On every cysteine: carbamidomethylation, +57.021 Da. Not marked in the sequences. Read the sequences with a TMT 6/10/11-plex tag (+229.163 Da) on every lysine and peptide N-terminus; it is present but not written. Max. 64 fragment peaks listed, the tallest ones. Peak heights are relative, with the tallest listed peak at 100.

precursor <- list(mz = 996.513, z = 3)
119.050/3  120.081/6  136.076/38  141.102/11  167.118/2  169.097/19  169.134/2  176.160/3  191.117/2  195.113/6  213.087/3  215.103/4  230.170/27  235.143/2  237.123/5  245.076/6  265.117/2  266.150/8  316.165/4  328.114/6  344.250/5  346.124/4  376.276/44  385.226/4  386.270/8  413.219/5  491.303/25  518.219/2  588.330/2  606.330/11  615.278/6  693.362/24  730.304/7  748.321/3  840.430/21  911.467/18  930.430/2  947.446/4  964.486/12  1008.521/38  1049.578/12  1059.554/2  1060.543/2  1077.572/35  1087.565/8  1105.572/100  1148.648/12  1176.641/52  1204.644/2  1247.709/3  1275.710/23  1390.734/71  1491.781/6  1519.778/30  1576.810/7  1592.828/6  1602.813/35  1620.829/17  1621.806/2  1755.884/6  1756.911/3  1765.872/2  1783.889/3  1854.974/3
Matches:
1. RPCFSSLVVDETYVPPAFSDDK 99%
Chemical formula: C129[13C]8H209N29[15N]2O41S
Cleavages seen: 17 of 21
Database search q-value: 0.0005
Source protein: Alpha-fetoprotein (AFP, P02771)
Species: Homo sapiens
What each peak is:
120.081 imm. F
136.076 imm. Y
141.102 internal PA-28
167.118 internal PP-28
169.097 internal PA
195.113 internal PP
215.103 internal VD
230.170 whole tag
237.123 internal TY-28
245.076 internal DE
265.117 internal TY
266.150 internal PPA
316.165 internal PAF
328.114 internal DET-18
346.124 internal DET
376.276 y1
386.270 b1
413.219 internal PPAF
491.303 y2
606.330 y3
615.278 internal PPAFSD
693.362 y4
840.430 y5
911.467 y6
964.486 b6
1008.521 y7
1049.578 a7
1059.554 b7-18
1060.543 b7-17
1077.572 b7
1087.565 y8-18
1105.572 y8
1148.648 a8
1176.641 b8
1204.644 y9
1247.709 a9
1275.710 b9
1390.734 b10
1491.781 a11
1519.778 b11
1592.828 a12
1602.813 b12-18
1620.829 b12
1755.884 a13
1765.872 b13-18
1783.889 b13

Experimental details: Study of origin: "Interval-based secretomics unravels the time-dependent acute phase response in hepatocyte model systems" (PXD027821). Sample source (organism): Homo sapiens. Experimental condition: material: secretome (cell culture supernatant). Protease used: trypsin. Acquired on Q Exactive.